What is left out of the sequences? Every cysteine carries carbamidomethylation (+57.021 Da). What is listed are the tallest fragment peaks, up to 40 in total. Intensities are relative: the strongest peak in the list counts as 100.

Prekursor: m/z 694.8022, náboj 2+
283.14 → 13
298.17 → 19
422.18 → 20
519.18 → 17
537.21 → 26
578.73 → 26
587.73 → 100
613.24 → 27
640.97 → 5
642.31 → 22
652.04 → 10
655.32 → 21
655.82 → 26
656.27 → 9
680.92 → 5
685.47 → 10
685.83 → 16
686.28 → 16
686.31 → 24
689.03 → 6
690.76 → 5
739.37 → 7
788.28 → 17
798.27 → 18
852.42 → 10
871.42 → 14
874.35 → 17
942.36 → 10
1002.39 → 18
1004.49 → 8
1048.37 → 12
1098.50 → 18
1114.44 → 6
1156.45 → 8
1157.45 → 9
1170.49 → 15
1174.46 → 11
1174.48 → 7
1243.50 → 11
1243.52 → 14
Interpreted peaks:
519.18,y3 +Y(+79.97)EK
1002.39,y7
537.21,y8²⁺ +A
1174.46,y9 +T
587.73,y9²⁺
739.37,b7
1156.45,y9-H2O
1157.45,y9-NH3
578.73,y9-H2O²⁺
298.17,b3-H2O
613.24,b10-NH3²⁺
686.28,precursor-NH3²⁺
Match: TLTAQSHMY(+79.97)EK
Match probability: 99%
Competing matches: -
Modifications: phosphorylation on Y9
Molecular formula: C56H90N15O22PS
Theoretical neutral mass: 1387.5843 Da
Precursor error: +4.0 ppm
Backbone bonds with an ion: 5 of 10
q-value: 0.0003
Protein: Dystonin (DST, Q03001)
Residues: 4895-4905
Stretches of unproven order: T1-L2, Q5-H7, Y9-K11

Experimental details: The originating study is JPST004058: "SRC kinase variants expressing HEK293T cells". The sample derives from Homo sapiens. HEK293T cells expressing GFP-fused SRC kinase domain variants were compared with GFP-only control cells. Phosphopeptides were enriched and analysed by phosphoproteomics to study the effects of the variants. Sample details: strain: HEK293T; material: cell lysate; extract: TiO2 phosphopeptide enrichment. Proteins were subjected to digestion with trypsin.